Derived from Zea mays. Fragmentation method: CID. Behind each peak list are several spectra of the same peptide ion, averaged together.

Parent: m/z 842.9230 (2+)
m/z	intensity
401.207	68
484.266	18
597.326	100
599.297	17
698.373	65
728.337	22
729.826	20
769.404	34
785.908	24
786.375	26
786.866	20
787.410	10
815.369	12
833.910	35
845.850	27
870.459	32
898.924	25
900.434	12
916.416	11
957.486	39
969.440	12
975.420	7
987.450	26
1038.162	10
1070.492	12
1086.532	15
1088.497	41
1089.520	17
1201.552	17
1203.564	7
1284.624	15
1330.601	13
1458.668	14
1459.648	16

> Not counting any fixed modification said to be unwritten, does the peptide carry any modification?
No, none to report.

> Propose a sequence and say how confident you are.
IIGAEDESTATPVPER 0.99

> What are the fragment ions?
m/z 401.207: y3
m/z 597.326: y5
m/z 698.373: y6
m/z 769.404: y7
m/z 870.459: y8
m/z 957.486: y9
m/z 1086.532: y10
m/z 1201.552: y11
m/z 1330.601: y12
m/z 1458.668: y14
m/z 729.826: y14^2+
m/z 786.375: y15^2+
m/z 484.266: b5
m/z 599.297: b6
m/z 728.337: b7
m/z 815.369: b8
m/z 916.416: b9
m/z 987.450: b10
m/z 1088.497: b11
m/z 1284.624: b13
m/z 969.440: b10-H2O
m/z 1070.492: b11-H2O
m/z 833.910: precursor-H2O^2+
m/z 786.866: y15^2+ iso1
m/z 1459.648: y14 iso1

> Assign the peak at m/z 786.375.
The signal at m/z 786.375 corresponds to y15^2+, namely the last 15 residues (IGAEDESTATPVPER), charge 2+.

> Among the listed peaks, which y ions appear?
y3, y5, y6, y7, y8, y9, y10, y11, y12, y14 and y15.

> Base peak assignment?
The ion y5 accounts for m/z 597.326: the last 5 residues (PVPER), charge 1+.

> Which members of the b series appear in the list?
b5, b6, b7, b8, b9, b10, b11 and b13.